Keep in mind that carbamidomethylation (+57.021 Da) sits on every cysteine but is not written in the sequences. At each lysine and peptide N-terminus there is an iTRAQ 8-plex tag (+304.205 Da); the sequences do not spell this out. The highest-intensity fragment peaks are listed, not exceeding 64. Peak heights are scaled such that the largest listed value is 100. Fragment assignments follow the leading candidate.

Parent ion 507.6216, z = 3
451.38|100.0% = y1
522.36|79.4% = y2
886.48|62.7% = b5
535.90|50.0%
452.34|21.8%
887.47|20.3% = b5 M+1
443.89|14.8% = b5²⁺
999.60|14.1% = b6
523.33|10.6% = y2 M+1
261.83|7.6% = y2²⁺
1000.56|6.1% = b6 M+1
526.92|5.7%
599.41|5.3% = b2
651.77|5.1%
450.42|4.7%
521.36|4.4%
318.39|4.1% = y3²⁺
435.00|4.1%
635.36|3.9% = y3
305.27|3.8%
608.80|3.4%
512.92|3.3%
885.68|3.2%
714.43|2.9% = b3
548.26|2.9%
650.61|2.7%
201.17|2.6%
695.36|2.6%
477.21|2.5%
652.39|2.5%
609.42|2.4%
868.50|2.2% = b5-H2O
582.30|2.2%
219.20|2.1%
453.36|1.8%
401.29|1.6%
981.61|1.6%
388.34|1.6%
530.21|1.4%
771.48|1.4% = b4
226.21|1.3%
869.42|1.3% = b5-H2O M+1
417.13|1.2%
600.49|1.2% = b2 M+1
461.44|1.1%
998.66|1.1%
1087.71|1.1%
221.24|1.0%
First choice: FFDGDLAK, probability 0.99
Mods: only the fixed ones; Molecular formula: C57[13C]14H109N15[15N]2O19; Matched intensity: 70%; Bond coverage: 6 of 7; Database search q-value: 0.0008; Stretches of unproven order: F1-F2

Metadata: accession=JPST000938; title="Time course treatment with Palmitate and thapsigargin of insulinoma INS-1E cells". Sampled organism(s): Rattus rattus. Sample details: material: INS-1E insulinoma cells; strain: INS-1E. Cleavage enzyme: trypsin. For these measurements the instrument was LTQ Orbitrap Velos and fragmentation was done by CID. Fragment masses are of low resolution, good to about 0.5 m/z.